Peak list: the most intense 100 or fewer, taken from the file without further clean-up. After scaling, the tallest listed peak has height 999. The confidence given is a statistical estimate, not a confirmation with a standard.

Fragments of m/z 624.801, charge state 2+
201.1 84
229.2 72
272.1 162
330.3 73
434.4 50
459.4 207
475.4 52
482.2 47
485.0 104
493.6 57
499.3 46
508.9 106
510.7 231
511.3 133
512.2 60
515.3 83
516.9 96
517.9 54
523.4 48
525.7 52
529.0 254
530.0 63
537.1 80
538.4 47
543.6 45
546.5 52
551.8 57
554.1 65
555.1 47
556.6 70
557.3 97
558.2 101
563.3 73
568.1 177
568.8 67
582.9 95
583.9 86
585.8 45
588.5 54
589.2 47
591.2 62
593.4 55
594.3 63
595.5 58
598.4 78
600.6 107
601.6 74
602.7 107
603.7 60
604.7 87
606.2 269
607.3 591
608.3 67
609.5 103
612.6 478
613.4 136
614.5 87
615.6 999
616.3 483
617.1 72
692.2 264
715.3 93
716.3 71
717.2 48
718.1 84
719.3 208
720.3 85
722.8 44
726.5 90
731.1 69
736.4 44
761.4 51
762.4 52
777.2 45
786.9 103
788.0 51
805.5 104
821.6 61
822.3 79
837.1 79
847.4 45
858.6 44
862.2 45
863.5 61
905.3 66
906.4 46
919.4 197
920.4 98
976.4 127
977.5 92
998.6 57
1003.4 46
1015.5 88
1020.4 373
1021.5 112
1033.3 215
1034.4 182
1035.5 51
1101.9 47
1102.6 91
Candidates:
1) DITNLEEEASK (0.99)
Molecular formula: C51H85N13O23; Explained intensity: 27%; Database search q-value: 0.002; Source protein: ArsA/GET3 Anion-transporting ATPase-like domain-containing protein (KP509_28G009500, A0A8T2RBK8); Protein's organism: Ceratopteris richardii; Observed mass: 1247.587 Da; Order taken from the database: D1-I2, E8-A9
Fragment assignments:
m/z 615.6: prec-H2O(2+)
m/z 1020.4: y9
m/z 692.2: y6
m/z 510.7: y9(2+)
m/z 919.4: y8
m/z 1021.5: y9 M+1
m/z 805.5: y7
m/z 920.4: y8 M+1
m/z 557.3: b5
m/z 1102.6: b10
m/z 1015.5: b9
m/z 201.1: a2
m/z 330.3: b3
m/z 563.3: y5
m/z 229.2: b2
m/z 434.4: y4

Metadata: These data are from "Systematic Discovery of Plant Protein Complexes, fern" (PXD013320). The sample was obtained from Ceratopteris richardii. Conditions of this sample: run type: fraction series; material: frond extract; extract: native extract, size exclusion chromatography. The protease here was trypsin. Measurements were performed with Orbitrap Fusion as the instrument. Fragment masses are of low resolution, good to about 0.5 m/z.